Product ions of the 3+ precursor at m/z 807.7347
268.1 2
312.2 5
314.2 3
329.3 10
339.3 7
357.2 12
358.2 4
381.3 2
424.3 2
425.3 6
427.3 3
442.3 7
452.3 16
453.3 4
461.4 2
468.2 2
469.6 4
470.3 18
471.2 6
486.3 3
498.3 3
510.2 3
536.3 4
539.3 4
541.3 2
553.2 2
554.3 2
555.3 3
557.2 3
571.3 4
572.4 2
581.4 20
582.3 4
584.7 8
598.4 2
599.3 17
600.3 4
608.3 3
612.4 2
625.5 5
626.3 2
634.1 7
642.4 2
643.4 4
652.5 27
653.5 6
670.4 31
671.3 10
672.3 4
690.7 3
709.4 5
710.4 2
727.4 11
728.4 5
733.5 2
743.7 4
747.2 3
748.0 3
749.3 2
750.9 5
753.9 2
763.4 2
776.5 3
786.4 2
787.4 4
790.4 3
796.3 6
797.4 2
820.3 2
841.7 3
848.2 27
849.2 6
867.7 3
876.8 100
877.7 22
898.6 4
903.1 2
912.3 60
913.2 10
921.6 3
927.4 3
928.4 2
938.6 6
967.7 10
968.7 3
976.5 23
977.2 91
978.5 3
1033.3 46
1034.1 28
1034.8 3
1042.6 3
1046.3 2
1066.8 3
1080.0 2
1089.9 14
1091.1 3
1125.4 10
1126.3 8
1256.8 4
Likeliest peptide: ATALLEAGSDLLVMDTAHGHQDR (confidence 99%)
Modifications: none
Elemental formula: C101H165N31O36S
Calculated mass: 2420.1754 Da
Mass error: +2.8 ppm
Matched intensity: 56%
Cleavages seen: 10 of 22
Measured neutral mass: 2420.182 Da
What each peak is:
y4: 555.3
y6: 749.3
y15++: 848.2
y16++: 876.8
y17++: 912.3
y18++: 976.5
y19++: 1033.3
y20++: 1089.9
y21++: 1125.4
b4: 357.2
b5: 470.3
b6: 599.3
b7: 670.4
b8: 727.4
b11: 1042.6
b5-H2O: 452.3
b6-H2O: 581.4
b7-H2O: 652.5
b8-H2O: 709.4
a4: 329.3
b4 isotope: 358.2
b5-H2O isotope: 453.3
b5 isotope: 471.2
b6-H2O isotope: 582.3
b6 isotope: 600.3
b7-H2O isotope: 653.5
b7 isotope: 671.3
b8-H2O isotope: 710.4
b8 isotope: 728.4

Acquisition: Sampled organism(s): Cutibacterium granulosum DSM 20700. The peptides come from proteins digested with trypsin. Mass spectrometer Orbitrap Fusion Lumos, fragmentation CID. The fragment scans are low resolution (about ±0.5 m/z).